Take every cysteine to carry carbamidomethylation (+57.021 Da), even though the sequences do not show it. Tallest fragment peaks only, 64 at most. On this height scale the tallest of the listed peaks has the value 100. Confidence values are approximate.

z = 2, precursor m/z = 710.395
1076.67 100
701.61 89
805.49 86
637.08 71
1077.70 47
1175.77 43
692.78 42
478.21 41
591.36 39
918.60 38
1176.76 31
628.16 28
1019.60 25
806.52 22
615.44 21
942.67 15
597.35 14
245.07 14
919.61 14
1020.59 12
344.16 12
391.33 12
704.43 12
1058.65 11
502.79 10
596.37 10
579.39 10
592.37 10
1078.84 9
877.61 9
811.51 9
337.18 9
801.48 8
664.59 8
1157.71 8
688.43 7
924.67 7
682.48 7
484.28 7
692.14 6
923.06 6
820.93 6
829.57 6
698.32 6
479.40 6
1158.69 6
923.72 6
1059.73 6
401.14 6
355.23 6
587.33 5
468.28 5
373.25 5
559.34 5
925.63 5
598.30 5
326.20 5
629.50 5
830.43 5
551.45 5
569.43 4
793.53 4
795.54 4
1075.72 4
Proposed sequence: FPVGTLTLLSSER
Match probability: 0.99
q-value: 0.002 | Protein match: Aspartate-semialdehyde dehydrogenase (asd, A0A7W0BXE3) | Species: Thermaerobacillus caldiproteolyticus | Precursor neutral mass: 1418.775 Da
Explained peaks: {"b(2)": 245.07, "b(3)-H2O": 326.20, "b(3)": 344.16, "y(3)": 391.33, "b(4)": 401.14, "y(4)": 478.21, "y(4) isotope": 479.40, "b(5)-H2O": 484.28, "y(11)-H2O^2+": 579.39, "y(5)": 591.36, "y(5) isotope": 592.37, "b(6)-H2O": 597.35, "b(6)-H2O isotope": 598.30, "b(6)": 615.44, "y(12)^2+": 637.08, "a(7)": 688.43, "precursor-H2O^2+": 701.61, "y(6)": 704.43, "y(7)": 805.49, "y(7) isotope": 806.52, "b(8)-H2O": 811.51, "b(8)": 829.57, "y(8)": 918.60, "y(8) isotope": 919.61, "b(9)-H2O": 924.67, "b(9)": 942.67, "y(9)": 1019.60, "y(9) isotope": 1020.59, "y(10)-H2O": 1058.65, "y(10)-H2O isotope": 1059.73, "y(10)": 1076.67, "y(10) isotope": 1077.70, "y(11)-H2O": 1157.71, "y(11)": 1175.77, "y(11) isotope": 1176.76}

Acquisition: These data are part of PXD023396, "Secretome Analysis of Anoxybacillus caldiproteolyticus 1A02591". The material is from Thermaerobacillus caldiproteolyticus. The digest was prepared with trypsin. Instrument: LTQ Orbitrap Elite, CID. Fragment m/z values are accurate only to about 0.5.